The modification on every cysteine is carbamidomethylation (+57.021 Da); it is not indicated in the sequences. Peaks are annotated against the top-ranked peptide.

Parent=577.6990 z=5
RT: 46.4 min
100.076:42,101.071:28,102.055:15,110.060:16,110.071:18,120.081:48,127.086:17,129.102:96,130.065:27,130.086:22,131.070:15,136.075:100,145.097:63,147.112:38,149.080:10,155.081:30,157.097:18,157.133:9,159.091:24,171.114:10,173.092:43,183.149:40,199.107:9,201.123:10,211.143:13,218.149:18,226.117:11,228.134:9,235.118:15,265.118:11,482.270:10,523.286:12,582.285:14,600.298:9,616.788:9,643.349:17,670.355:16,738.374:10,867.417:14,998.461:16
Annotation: y1 147.112; y7 738.374; y8 867.417; y9 998.461; y11 2+ 616.788; b2 173.092; b7 600.298; y1-H2O 129.102; y1-NH3 130.086; b2-H2O 155.081; b3-H2O 226.117; b7-H2O 582.285; a2 145.097; internal GV 157.097; internal AGV 228.134; internal PH 235.118; Q immonium 101.071; E immonium 102.055; H immonium 110.071; Y immonium 136.075
Hits: {"ATAGVEALQLVDREAKPHMESYNAGVK": "90%"}
Modifications: none | Calculated monoisotopic mass: 2883.4549 Da | Matched intensity: 61% | From protein: Prolyl 3-hydroxylase 2 (P3H2, Q8IVL5) | Residues the ladder does not order: A1-T2, A3-A7, L8-K16, P17-H18, S21-V26

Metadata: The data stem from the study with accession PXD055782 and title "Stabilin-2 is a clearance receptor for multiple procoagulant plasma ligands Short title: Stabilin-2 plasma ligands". organism=Homo sapiens. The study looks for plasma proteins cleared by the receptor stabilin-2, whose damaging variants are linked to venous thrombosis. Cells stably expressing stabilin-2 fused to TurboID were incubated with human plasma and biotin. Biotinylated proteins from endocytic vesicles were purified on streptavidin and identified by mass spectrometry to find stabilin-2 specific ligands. Proteins were cut into peptides with trypsin. Acquisition: HCD on Q Exactive.